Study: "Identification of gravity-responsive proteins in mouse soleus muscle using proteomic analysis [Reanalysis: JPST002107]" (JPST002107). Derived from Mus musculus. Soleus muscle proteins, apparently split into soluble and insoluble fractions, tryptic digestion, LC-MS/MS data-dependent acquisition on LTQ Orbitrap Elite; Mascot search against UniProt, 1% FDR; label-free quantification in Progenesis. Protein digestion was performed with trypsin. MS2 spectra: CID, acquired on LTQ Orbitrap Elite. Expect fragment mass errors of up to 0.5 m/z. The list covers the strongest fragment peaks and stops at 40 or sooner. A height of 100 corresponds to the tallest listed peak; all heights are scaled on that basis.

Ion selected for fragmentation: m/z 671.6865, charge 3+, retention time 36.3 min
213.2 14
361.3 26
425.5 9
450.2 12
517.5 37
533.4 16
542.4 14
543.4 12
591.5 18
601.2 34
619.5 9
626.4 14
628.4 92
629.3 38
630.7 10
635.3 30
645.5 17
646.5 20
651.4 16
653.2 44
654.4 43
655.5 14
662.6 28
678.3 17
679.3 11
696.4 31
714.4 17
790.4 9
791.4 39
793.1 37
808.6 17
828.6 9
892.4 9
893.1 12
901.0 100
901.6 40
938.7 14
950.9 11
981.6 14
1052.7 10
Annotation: [(213.2, "b2"), (517.5, "y4"), (601.2, "y14^3"), (645.5, "y5"), (793.1, "y12^2"), (808.6, "y6"), (901.0, "y14^2"), (950.9, "y15^2")]
Top candidate: LVSENKYKENYQTQLR 90%
Mods: none
Formula: C88H141N25O29
Calculated monoisotopic mass: 2012.0327 Da
Mass error: +2.5 ppm
Explained intensity: 28%
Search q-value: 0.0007